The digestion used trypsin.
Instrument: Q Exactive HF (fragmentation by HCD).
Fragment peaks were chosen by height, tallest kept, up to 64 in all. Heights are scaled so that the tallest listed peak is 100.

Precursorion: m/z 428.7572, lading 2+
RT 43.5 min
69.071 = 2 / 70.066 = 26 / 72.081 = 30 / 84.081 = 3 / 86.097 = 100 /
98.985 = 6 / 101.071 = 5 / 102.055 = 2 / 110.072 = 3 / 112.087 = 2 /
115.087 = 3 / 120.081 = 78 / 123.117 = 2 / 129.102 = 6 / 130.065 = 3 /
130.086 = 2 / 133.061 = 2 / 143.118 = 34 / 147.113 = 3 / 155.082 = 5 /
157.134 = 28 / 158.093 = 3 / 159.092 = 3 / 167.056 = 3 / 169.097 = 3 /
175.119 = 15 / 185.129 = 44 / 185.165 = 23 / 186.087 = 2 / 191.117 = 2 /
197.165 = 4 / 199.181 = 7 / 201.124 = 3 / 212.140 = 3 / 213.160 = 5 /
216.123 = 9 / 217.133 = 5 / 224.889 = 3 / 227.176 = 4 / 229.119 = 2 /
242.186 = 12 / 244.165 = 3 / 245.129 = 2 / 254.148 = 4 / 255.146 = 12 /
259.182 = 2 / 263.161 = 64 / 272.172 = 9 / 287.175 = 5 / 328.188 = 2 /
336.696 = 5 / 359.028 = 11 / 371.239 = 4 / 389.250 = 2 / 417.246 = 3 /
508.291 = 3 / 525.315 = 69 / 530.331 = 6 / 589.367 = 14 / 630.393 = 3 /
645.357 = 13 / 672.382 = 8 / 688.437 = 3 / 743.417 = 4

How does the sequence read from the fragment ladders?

The precursor at m/z 428.7572, charge 2+, has a neutral mass of 855.500 Da.

y ions read from the C-terminal end; the starting point is water plus a proton (19.018):
y1 175.119: +156.101 = R
y2 272.172: +97.053 = P
y3 371.239: +99.067 = V
y5 525.315: +154.076 = maybe G + P; order not shown
y6 672.382: +147.067 = F
y7 743.417: +71.035 = A
Subtracting the last y ion from MH+: 113.09 = L/I

That gives LAF<gap 154.076>VPR; these steps do not settle the rest. L = Leu or Ile.

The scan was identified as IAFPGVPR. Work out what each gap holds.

154.076 Da is PG, whose residues add up to 154.074.
Its calculated mass is 855.497 Da, and the precursor gives 855.500.

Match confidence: 99%
Matched peaks:
* 175.12 = y1
* 272.17 = y2
* 371.24 = y3
* 525.32 = y5
* 263.16 = y5^2+
* 672.38 = y6
* 336.70 = y6^2+
* 743.42 = y7
* 185.13 = b2
* 158.09 = y1-NH3
* 255.15 = y2-NH3
* 508.29 = y5-NH3
* 157.13 = a2
* 155.08 = int. PG
* 217.13 = int. FP-CO
* 245.13 = int. FP
* 254.15 = int. PGV
* 70.07 = imm. P
* 72.08 = imm. V
* 86.10 = imm. L/I
* 112.09 = imm. R-NH3
* 120.08 = imm. F